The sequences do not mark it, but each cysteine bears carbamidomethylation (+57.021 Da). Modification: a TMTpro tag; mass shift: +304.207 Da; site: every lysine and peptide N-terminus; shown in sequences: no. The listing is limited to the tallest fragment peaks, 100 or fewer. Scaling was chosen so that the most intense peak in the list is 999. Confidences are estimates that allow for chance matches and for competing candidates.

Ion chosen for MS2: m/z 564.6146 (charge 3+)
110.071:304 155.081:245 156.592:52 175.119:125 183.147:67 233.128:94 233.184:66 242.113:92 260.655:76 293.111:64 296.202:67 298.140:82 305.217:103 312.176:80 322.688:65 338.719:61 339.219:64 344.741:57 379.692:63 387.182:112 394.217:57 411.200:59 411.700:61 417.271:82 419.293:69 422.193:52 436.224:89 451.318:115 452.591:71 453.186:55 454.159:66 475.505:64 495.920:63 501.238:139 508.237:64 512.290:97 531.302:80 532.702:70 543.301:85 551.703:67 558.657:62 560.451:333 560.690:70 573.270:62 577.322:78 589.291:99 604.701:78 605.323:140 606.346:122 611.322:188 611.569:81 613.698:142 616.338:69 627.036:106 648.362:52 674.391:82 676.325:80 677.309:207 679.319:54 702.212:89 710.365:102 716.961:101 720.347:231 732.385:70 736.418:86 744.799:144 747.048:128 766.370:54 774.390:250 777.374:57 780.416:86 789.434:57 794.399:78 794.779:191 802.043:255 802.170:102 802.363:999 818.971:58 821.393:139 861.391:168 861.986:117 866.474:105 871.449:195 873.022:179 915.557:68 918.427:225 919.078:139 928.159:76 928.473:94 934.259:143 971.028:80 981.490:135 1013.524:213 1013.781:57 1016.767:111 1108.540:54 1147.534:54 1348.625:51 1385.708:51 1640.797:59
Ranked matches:
1) GNEDTPYEAVHR 99%
Precursor mass error: -0.9 ppm; Intensity explained: 18%; Cleavages seen: 7 of 11; Protein match: 3 beta-hydroxysteroid dehydrogenase type 7 (HSD3B7, Q9H2F3); Species: Homo sapiens
Matched peaks: 110.071 Imm-H; 156.592 y2 2+; 175.119 y1; 233.128 y4-NH3 2+; 312.176 y2; 394.217 y3-NH3; 436.224 y7 2+; 577.322 a3; 605.323 b3; 611.322 y5; 720.347 b4; 774.390 y6; 821.393 b5; 871.449 y7

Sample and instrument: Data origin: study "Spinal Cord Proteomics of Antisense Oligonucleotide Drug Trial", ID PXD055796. The specimen is from Homo sapiens. The sample: run type: fraction series; material: spinal cord tissue; extract: high-pH reversed-phase peptide fraction; fraction: 25. The protein sample was treated with trypsin for digestion. The fragmentation method was HCD, and the measurements were made on Orbitrap Astral.